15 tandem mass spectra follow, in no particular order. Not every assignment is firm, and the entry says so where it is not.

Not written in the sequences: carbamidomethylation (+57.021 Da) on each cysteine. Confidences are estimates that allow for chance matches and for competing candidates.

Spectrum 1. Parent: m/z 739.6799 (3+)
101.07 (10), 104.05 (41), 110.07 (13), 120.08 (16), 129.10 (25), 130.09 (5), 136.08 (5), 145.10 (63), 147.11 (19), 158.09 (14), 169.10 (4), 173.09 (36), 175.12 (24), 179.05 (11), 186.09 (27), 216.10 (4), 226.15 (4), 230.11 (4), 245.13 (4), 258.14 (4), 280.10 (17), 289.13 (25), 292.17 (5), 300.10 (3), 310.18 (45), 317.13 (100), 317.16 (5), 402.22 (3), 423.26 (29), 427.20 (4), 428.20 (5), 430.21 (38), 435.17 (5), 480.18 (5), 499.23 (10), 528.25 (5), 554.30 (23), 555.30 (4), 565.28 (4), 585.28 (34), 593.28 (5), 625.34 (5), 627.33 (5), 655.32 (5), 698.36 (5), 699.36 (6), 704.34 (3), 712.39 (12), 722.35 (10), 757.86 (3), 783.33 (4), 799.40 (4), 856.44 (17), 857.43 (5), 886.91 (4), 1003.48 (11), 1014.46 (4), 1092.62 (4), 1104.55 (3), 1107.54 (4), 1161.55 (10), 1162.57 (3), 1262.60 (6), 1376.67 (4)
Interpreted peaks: 175.12 [y1+], 427.20 [y3+], 528.25 [y4+], 585.28 [y5+], 698.36 [y6+], 799.40 [y7+], 856.44 [y8+], 1003.48 [y9+], 1104.55 [y10+], 1161.55 [y11+], 1262.60 [y12+], 1376.67 [y13+], 886.91 [y17++], 173.09 [b2+], 230.11 [b3+], 158.09 [y1-NH3+], 1014.46 [y20-NH3++], 145.10 [a2+], 110.07 [imm(H)], 120.08 [imm(F)]
Best hit: TAGNTTGTHNTGTFGTIGTHDR
Probability: 99%
Calculated monoisotopic mass: 2216.0206 Da
Explained intensity: 33%
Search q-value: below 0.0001

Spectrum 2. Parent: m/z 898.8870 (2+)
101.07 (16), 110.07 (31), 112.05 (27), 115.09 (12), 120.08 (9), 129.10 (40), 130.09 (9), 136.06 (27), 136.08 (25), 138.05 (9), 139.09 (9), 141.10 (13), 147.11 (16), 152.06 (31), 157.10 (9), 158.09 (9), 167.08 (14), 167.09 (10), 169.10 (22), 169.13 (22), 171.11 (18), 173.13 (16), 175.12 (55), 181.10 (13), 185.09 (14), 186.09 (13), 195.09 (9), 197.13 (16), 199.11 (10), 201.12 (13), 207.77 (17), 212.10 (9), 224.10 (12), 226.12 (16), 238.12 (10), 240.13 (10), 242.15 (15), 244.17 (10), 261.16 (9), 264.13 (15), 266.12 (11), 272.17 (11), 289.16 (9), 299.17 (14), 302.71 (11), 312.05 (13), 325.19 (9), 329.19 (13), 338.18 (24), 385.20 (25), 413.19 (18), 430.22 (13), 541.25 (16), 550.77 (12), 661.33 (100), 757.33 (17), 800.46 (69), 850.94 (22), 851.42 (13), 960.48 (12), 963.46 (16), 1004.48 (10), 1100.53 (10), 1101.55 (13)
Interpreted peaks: 175.12 [y1+], 338.18 [y2+], 661.33 [y5+], 960.48 [y8+], 413.19 [b4+], 541.25 [b5+], 158.09 [y1-NH3+], 385.20 [a4+], 266.12 [int. AGH], 101.07 [imm(Q)], 110.07 [imm(H)], 120.08 [imm(F)], 136.08 [imm(Y)]
Best hit: FAGHQS[Phospho]EPTTPPEYR
Probability: 80%
Also possible: FAGHQSEPTT[Phospho]PPEYR - 5%

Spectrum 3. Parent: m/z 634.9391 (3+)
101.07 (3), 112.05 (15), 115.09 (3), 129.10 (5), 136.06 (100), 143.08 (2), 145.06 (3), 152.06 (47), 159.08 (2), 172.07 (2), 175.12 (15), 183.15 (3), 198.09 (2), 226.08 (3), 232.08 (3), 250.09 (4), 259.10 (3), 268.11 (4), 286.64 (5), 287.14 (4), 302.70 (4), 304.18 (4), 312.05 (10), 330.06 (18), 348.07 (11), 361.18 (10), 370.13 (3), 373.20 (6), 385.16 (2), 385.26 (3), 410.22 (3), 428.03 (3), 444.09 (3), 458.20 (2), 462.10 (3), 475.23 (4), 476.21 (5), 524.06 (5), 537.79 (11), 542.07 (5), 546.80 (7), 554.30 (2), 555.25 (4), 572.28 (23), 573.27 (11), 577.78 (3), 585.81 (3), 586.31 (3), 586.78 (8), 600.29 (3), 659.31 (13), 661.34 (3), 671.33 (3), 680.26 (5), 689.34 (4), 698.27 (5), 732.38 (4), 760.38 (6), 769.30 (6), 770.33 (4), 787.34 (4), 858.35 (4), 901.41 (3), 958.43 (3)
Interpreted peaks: 175.12 [y1+], 361.18 [y3+], 475.23 [y4+], 572.28 [y5+], 286.64 [y5++], 659.31 [y6+], 901.41 [y8+], 958.43 [y9+], 304.18 [b2+], 858.35 [b8+], 287.14 [y2-NH3+], 458.20 [y4-NH3+], 555.25 [y5-NH3+], 373.20 [b3-H3PO4+], 698.27 [b6-H2O+], 769.30 [b7-H2O+], 385.16 [b7-H2O++], 760.38 [b8-H3PO4+], 259.10 [int. SGN], 101.07 [imm(Q)]
Best hit: RFS[Phospho]GSTAASGNQSPNGER
Probability: 75%
Also possible: RFSGS[Phospho]TAASGNQSPNGER - 20%

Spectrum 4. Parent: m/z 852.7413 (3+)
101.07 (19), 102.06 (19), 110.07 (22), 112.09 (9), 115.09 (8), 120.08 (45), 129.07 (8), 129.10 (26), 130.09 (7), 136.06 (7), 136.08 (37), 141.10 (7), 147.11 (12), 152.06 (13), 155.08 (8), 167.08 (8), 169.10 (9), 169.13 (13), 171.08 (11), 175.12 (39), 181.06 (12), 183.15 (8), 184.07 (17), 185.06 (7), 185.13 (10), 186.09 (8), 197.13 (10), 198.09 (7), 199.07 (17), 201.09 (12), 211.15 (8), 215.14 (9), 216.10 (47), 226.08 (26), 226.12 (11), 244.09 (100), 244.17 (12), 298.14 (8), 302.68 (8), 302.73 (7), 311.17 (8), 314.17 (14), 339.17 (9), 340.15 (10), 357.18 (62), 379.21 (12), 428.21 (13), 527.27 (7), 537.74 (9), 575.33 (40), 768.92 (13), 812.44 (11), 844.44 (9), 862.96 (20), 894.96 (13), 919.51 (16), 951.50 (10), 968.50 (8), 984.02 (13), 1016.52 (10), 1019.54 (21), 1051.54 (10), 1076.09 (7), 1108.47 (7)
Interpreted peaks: 175.12 [y1+], 379.21 [y3+], 575.33 [y5+], 244.09 [b2+], 357.18 [b3+], 428.21 [b4+], 844.44 [y16-H3PO4++], 894.96 [y17-H3PO4++], 951.50 [y18-H3PO4++], 1051.54 [y20-H3PO4++], 226.08 [b2-H2O+], 339.17 [b3-H2O+], 340.15 [b3-NH3+], 216.10 [a2+], 155.08 [int. PG], 169.13 [int. PV-CO], 185.13 [int. LA], 197.13 [int. PV], 201.09 [int. AE], 215.14 [int. LT], 314.17 [int. ELA], 102.06 [imm(E)], 112.09 [imm(R-NH3)], 120.08 [imm(F)]
Best hit: NELAELTSPTLTRPGSM[Oxidation]S[Phospho]PVGFR
Probability: 60%
Also possible: NELAELTS[Phospho]PTLTRPGSM[Oxidation]SPVGFR - 15%; NELAELTSPTLTRPGS[Phospho]M[Oxidation]SPVGFR - 10%

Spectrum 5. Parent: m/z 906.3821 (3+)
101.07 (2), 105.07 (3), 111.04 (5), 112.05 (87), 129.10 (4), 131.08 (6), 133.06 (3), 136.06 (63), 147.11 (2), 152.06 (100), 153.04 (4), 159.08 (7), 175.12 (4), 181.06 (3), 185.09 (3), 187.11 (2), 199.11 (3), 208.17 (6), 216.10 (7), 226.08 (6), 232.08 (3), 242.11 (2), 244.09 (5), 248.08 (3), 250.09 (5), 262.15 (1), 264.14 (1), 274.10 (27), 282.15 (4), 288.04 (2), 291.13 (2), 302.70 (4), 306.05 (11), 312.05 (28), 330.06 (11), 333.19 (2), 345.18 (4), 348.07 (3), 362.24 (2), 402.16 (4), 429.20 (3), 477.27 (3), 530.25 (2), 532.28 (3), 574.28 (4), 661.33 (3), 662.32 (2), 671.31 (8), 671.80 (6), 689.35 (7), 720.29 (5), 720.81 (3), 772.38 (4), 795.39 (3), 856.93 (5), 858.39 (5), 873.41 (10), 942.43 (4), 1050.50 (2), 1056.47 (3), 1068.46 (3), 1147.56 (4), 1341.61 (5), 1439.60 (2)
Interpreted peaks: 147.11 [y1+], 362.24 [y3+], 477.27 [y4+], 795.39 [y8+], 1050.50 [y11+], 1147.56 [y12+], 574.28 [y12++], 159.08 [b2+], 274.10 [b3+], 402.16 [b4+], 129.10 [y1-H2O+], 131.08 [a2+], 101.07 [imm(Q)]
Best hit: SADQSTAGDTQIGNGS[Phospho]PPSAGSSSDSKK
Probability: 70%
Also possible: SADQS[Phospho]TAGDTQIGNGSPPSAGSSSDSKK - 10%; SADQST[Phospho]AGDTQIGNGSPPSAGSSSDSKK - 5%

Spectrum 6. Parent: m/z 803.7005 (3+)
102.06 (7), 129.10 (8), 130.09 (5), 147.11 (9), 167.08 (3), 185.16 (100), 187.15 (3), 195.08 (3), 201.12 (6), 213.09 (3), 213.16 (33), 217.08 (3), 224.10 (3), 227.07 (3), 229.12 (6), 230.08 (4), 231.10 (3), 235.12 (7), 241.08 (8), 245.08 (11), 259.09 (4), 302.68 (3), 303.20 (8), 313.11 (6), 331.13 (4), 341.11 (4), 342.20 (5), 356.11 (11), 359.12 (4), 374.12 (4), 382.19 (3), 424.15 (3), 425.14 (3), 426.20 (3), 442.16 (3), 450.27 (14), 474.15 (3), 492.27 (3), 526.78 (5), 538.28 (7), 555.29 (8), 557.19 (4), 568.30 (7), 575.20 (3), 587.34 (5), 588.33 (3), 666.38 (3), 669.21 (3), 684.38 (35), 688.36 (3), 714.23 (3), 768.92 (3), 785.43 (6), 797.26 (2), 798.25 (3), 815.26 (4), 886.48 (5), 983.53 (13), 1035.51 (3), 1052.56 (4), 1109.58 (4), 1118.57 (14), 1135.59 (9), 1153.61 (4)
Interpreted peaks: 147.11 [y1+], 303.20 [y3+], 450.27 [y4+], 587.34 [y5+], 684.38 [y6+], 785.43 [y7+], 886.48 [y8+], 983.53 [y9+], 492.27 [y9++], 213.16 [b2+], 342.20 [b3+], 129.10 [y1-H2O+], 130.09 [y1-NH3+], 1052.56 [y10-H3PO4+], 526.78 [y10-H3PO4++], 1153.61 [y11-H3PO4+], 185.16 [a2+], 201.12 [int. VE-CO], 217.08 [int. DT], 227.07 [int. ED-H2O], 229.12 [int. VE], 230.08 [int. ND], 231.10 [int. EE-CO], 235.12 [int. PH], 241.08 [int. EE-H2O], 245.08 [int. ED], 259.09 [int. EE], 313.11 [int. NDT-H2O], 331.13 [int. NDT], 341.11 [int. DEN-H2O], 356.11 [int. EED-H2O], 359.12 [int. DEN], 374.12 [int. EED], 382.19 [int. PHF], 474.15 [int. DEND], 538.28 [int. PHFGV], 102.06 [imm(E)]
Best hit: LVEEDENDTITS[Phospho]PTTPHFGVK
Probability: 98%
Calculated monoisotopic mass: 2408.0785 Da
Explained intensity: 78%

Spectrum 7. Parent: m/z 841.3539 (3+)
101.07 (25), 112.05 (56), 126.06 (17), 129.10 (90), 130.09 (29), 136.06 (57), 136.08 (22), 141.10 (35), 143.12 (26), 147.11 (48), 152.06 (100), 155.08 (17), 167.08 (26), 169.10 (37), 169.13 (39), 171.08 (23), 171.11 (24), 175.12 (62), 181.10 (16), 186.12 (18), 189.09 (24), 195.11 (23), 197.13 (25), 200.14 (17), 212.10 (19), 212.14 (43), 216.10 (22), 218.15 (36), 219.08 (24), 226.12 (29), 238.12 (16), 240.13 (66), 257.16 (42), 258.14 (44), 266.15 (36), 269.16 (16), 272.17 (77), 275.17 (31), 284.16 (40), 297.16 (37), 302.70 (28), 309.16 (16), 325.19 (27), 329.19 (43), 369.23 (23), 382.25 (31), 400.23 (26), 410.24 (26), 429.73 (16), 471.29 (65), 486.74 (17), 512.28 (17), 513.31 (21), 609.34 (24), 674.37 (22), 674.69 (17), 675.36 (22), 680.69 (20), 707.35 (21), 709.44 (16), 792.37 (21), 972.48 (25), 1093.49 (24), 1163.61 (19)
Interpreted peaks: 147.11 [y1+], 218.15 [y2+], 972.48 [y9+], 486.74 [y9++], 171.11 [b2+], 258.14 [b3+], 129.10 [y1-H2O+], 130.09 [y1-NH3+], 200.14 [y2-H2O+], 240.13 [b3-H2O+], 297.16 [b4-H2O+], 410.24 [b5-H2O+], 143.12 [a2+], 101.07 [imm(Q)]
Best hit: GLSGLSQSNDASVS[Phospho]S[Phospho]PAAERDDAK
Probability: 20%
Also possible: GLSGLSQSNDAS[Phospho]VSS[Phospho]PAAERDDAK - 10%; GLSGLSQSNDAS[Phospho]VS[Phospho]SPAAERDDAK - 5%

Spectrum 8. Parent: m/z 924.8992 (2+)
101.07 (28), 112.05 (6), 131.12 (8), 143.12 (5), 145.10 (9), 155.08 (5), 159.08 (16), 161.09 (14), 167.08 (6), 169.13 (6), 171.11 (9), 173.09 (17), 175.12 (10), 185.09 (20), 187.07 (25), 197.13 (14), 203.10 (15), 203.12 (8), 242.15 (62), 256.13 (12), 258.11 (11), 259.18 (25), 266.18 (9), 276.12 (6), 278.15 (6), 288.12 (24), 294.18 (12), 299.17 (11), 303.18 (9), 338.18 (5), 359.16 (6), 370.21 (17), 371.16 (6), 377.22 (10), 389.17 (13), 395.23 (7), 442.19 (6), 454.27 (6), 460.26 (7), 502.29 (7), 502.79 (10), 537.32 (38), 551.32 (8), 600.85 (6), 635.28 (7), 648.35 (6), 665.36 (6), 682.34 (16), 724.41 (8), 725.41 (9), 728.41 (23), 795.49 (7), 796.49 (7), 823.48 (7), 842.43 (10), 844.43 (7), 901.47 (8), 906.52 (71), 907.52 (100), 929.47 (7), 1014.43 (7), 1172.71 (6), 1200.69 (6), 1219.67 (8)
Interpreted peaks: 175.12 [y1+], 338.18 [y2+], 728.41 [y6+], 203.12 [a2+]
Best hit: MVSTGTM[Oxidation]TES[Phospho]PPPVYR
Probability: 40%
Also possible: MVSTGTM[Oxidation]T[Phospho]ESPPPVYR - 5%

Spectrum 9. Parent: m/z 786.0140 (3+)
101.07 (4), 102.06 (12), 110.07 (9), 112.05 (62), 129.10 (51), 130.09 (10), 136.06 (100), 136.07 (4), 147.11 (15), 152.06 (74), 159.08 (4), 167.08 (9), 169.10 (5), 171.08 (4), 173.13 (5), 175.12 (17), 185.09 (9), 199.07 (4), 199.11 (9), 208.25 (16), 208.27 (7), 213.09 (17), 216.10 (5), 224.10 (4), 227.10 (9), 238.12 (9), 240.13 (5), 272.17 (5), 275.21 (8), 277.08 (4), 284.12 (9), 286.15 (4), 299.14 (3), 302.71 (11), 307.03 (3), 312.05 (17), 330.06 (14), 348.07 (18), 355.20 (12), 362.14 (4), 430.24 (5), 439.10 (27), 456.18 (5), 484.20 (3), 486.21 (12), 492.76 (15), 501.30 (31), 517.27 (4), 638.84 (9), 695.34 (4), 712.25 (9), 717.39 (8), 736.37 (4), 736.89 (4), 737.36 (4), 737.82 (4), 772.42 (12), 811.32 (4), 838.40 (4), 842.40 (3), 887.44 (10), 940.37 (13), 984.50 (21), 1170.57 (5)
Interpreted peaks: 147.11 [y1+], 275.21 [y2+], 501.30 [y4+], 772.42 [y7+], 887.44 [y8+], 984.50 [y9+], 492.76 [y9++], 1170.57 [y11+], 712.25 [b6+], 811.32 [b7+], 940.37 [b8+], 129.10 [y1-H2O+], 130.09 [y1-NH3+], 842.40 [b8-H3PO4+], 102.06 [imm(E)]
Best hit: KATS[Phospho]EDVEM[Oxidation]VDAPDAAEPEKK
Probability: 60%
Also possible: KAT[Phospho]SEDVEM[Oxidation]VDAPDAAEPEKK - 35%

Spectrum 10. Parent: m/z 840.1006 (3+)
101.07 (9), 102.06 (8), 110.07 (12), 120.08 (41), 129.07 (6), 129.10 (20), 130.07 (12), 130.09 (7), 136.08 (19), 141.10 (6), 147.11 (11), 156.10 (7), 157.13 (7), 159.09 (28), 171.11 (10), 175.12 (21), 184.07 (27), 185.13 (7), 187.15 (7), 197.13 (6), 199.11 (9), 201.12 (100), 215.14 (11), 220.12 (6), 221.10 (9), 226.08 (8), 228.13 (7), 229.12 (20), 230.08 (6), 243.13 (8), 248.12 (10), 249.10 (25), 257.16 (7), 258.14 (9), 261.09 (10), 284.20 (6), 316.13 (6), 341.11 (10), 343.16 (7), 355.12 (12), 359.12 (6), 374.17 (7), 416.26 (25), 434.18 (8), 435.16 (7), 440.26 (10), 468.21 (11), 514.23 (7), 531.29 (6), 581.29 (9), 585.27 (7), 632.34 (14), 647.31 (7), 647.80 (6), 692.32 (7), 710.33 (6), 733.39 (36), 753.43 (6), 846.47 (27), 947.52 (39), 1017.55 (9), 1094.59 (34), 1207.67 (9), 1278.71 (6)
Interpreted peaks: 175.12 [y1+], 416.26 [y3+], 531.29 [y4+], 632.34 [y5+], 733.39 [y6+], 846.47 [y7+], 947.52 [y8+], 1094.59 [y9+], 1207.67 [y10+], 1278.71 [y11+], 248.12 [b2-H2O+], 249.10 [b2-NH3+], 434.18 [b4-H2O+], 435.16 [b4-NH3+], 710.33 [b6-NH3+], 647.31 [b11-H2O++], 647.80 [b11-NH3++], 101.07 [a1+], 157.13 [int. AL-CO], 171.11 [int. PT-CO], 185.13 [int. AL], 187.15 [int. TL-CO], 197.13 [int. TL-H2O], 199.11 [int. PT], 215.14 [int. TL], 316.13 [int. WE], 514.23 [int. PTWE], 585.27 [int. PTWEA], 102.06 [imm(E)], 110.07 [imm(H)], 120.08 [imm(F)], 159.09 [imm(W)]
Best hit: QHADKFPTWEALFTLTTDQLR
Probability: 99%
Calculated monoisotopic mass: 2517.2652 Da
Explained intensity: 53%
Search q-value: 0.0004

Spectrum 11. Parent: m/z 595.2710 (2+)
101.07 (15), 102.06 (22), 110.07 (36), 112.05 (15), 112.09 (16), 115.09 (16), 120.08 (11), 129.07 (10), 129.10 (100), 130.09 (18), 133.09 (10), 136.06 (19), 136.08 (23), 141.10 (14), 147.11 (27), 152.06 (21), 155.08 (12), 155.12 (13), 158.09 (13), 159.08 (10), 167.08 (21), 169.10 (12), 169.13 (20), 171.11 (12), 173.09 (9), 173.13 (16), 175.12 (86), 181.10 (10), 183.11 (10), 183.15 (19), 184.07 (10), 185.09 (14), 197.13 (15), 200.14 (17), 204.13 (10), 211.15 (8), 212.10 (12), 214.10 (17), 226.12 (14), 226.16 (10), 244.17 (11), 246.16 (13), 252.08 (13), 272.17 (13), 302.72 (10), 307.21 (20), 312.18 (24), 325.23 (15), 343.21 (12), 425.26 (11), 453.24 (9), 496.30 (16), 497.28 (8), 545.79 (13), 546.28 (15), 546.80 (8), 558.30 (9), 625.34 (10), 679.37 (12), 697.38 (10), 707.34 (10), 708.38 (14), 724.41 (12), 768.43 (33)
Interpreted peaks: 175.12 [y1+], 312.18 [y2+], 425.26 [y3+], 496.30 [y4+], 697.38 [y6+], 158.09 [y1-NH3+], 679.37 [y6-H2O+], 546.28 [precursor-H3PO4++], 101.07 [imm(Q)], 110.07 [imm(H)], 112.09 [imm(R-NH3)]
Best hit: [Gln->pyro-Glu]-QT[Phospho]SISNAIHR
Probability: 50%
Also possible: [Gln->pyro-Glu]-QTS[Phospho]ISNAIHR - 35%; [Gln->pyro-Glu]-QTSIS[Phospho]NAIHR - 15%

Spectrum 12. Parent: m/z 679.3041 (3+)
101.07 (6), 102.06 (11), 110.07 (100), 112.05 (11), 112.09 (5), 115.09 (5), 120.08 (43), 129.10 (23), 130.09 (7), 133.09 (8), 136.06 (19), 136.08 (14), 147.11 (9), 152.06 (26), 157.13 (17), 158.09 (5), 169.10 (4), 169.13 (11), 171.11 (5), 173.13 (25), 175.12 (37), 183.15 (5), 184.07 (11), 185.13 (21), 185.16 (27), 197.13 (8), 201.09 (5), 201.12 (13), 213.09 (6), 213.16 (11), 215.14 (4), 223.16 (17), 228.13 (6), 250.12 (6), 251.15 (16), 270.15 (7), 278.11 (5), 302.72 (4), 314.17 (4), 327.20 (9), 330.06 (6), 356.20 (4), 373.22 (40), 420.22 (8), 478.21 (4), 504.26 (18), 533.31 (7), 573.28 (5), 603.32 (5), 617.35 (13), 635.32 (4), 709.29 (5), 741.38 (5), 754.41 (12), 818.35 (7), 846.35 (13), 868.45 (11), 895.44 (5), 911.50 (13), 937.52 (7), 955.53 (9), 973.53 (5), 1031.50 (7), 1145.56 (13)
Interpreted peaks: 175.12 [y1+], 373.22 [y3+], 251.15 [b2+], 709.29 [b6+], 846.35 [b7+], 158.09 [y1-NH3+], 356.20 [y3-NH3+], 955.53 [y9-H3PO4+], 223.16 [a2+], 110.07 [imm(H)], 112.09 [imm(R-NH3)]
Best hit: HLDDNNHHPVT[Phospho]TTTPTR
Probability: 40%
Also possible: HLDDNNHHPVTT[Phospho]TTPTR - 20%; HLDDNNHHPVTTTT[Phospho]PTR - 20%; HLDDNNHHPVTTT[Phospho]TPTR - 10%

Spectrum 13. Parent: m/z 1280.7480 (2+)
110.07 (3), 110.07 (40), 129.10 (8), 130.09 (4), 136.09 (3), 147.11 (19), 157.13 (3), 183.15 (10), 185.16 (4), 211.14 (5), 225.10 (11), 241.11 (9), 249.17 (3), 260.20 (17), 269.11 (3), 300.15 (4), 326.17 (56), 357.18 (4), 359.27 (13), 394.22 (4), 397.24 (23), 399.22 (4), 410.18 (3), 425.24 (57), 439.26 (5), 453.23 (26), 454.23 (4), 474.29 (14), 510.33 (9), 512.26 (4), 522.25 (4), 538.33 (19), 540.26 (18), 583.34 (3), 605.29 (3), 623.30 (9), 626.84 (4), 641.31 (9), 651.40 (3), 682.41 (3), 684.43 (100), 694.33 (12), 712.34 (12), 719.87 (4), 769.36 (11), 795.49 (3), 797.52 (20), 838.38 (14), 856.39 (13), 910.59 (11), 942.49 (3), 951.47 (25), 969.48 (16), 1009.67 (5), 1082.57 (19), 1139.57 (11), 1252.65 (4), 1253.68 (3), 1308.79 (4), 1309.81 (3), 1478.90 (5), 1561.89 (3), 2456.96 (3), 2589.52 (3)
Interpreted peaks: 147.11 [y1+], 260.20 [y2+], 359.27 [y3+], 474.29 [y4+], 684.43 [y6+], 797.52 [y7+], 910.59 [y8+], 1009.67 [y9+], 1308.79 [y12+], 1478.90 [y14+], 453.23 [b4+], 540.26 [b5+], 641.31 [b6+], 712.34 [b7+], 769.36 [b8+], 856.39 [b9+], 969.48 [b10+], 1082.57 [b11+], 1139.57 [b12+], 1252.65 [b13+], 626.84 [b13++], 719.87 [b15++], 129.10 [y1-H2O+], 130.09 [y1-NH3+], 522.25 [b5-H2O+], 623.30 [b6-H2O+], 694.33 [b7-H2O+], 838.38 [b9-H2O+], 951.47 [b10-H2O+], 157.13 [a2+], 183.15 [int. LP-CO], 211.14 [int. LP], 225.10 [int. HS], 241.11 [int. MH-CO], 269.11 [int. MH], 300.15 [int. IGE], 326.17 [int. PLD], 357.18 [int. GIGE], 425.24 [int. PLDV], 439.26 [int. LPLD], 538.33 [int. PLDVL], 110.07 [imm(H)]
Best hit: AIMHSTAGSLIGIGEIVLLPLDVLK
Probability: 99%
Calculated monoisotopic mass: 2559.4710 Da
Explained intensity: 87%
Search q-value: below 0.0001

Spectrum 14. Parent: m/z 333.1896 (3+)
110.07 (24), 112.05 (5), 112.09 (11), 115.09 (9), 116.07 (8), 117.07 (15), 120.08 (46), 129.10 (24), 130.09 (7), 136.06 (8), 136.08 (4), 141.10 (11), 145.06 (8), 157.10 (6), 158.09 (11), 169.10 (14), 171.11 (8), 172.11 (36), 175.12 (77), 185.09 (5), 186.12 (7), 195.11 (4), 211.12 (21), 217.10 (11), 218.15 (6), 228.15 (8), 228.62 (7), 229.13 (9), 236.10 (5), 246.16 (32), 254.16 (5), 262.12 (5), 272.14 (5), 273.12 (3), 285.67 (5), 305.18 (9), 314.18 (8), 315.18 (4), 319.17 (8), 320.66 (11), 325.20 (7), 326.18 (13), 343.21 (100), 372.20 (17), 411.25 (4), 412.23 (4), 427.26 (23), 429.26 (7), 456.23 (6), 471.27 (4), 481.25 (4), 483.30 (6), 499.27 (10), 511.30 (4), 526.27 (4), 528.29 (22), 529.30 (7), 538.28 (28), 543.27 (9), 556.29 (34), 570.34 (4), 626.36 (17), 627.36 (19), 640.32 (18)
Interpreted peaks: 175.12 [y1+], 246.16 [y2+], 343.21 [y3+], 172.11 [y3++], 626.36 [y6+], 427.26 [y8++], 314.18 [y9+++], 145.06 [b2+], 372.20 [b4+], 556.29 [b6+], 412.23 [b9++], 158.09 [y1-NH3+], 228.15 [y2-H2O+], 229.13 [y2-NH3+], 325.20 [y3-H2O+], 326.18 [y3-NH3+], 511.30 [y5-H2O+], 538.28 [b6-H2O+], 319.17 [b7-H2O++], 117.07 [a2+], 528.29 [a6+], 141.10 [int. PA-CO], 157.10 [int. PS-CO], 169.10 [int. PA], 185.09 [int. PS], 254.16 [int. RP], 315.18 [int. SAR], 112.09 [imm(R-NH3)]
Best hit: GSARPSVPAR
Probability: 99%
Calculated monoisotopic mass: 996.5465 Da
Explained intensity: 61%
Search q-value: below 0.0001

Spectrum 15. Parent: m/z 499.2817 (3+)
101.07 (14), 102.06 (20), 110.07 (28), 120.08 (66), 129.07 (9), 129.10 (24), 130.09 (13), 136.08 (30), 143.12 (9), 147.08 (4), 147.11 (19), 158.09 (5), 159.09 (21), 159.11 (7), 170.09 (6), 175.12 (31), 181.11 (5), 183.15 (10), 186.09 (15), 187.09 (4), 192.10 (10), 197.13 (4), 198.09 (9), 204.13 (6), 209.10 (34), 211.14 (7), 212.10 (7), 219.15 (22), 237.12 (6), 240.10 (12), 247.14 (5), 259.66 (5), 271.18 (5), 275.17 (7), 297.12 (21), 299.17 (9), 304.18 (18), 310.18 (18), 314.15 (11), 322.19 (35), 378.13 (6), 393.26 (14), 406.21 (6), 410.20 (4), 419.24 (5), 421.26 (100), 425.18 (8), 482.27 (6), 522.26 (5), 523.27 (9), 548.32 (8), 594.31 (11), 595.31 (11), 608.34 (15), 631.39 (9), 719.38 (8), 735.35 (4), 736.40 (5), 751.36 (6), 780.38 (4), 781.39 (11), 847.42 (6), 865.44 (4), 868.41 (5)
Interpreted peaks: 147.11 [y1+], 310.18 [y2+], 608.34 [y5+], 736.40 [y6+], 865.44 [y7+], 209.10 [b2+], 322.19 [b3+], 421.26 [b4+], 259.66 [b5++], 631.39 [b6+], 129.10 [y1-H2O+], 130.09 [y1-NH3+], 719.38 [y6-NH3+], 304.18 [b3-H2O+], 181.11 [a2+], 393.26 [a4+], 158.09 [int. QG-CO], 183.15 [int. PL-CO], 186.09 [int. QG], 197.13 [int. VP], 211.14 [int. PL], 299.17 [int. GQL], 314.15 [int. QGQ], 101.07 [imm(Q)], 102.06 [imm(E)], 110.07 [imm(H)], 136.08 [imm(Y)]
Best hit: HAIVPLEQGQLYK
Probability: 99%
Calculated monoisotopic mass: 1494.8195 Da
Explained intensity: 56%
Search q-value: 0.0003

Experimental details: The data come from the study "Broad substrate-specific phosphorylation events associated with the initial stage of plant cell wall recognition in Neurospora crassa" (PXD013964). The biological source of the sample is Neurospora crassa. Digestion protease: trypsin. Acquisition was done on Q Exactive.